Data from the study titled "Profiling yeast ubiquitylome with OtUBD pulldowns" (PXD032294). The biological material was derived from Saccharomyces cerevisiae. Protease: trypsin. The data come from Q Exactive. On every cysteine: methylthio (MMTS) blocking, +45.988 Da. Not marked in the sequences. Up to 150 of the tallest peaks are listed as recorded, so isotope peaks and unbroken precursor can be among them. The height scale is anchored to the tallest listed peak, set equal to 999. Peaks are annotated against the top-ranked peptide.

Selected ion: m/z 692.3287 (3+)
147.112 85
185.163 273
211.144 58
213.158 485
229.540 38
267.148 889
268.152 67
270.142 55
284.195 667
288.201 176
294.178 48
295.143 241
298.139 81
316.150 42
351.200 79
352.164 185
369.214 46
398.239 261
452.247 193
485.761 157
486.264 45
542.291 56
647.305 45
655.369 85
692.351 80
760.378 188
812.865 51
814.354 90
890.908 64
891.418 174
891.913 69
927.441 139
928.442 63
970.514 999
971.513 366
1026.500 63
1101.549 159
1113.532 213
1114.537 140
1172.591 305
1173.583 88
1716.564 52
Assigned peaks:
y1 +K	147.112
y2 +F	294.178
y3 +G	351.200
y4 +T	452.247
y7 +CNV	814.354
y8 +L	927.441
y9 +V	1026.500
y10 +S	1113.532
y15²⁺	812.865
y17²⁺ +GV	890.908
b2 +FF	295.143
b3 +G	352.164
a2	267.148
a2 isotope	268.152
y8 isotope	928.442
y10 isotope	1114.537
First choice: FFGVTSEGHSVLCNVTGFK
How sure: firm
Close rivals: none found
Formula: C93H139N23O27S2
Monoisotopic mass: 2073.9652 Da
Error: -0.5 ppm
Intensity explained: 34%
Bond coverage: 11 of 18
Apparently also in the isolation window: VLAMPLLEDDLR, charge 2, m/z 692.88; its peaks: b2 213.158, b3 284.195, y2 288.201, y6 760.378, y8 970.514, y9 1101.549, y10 1172.591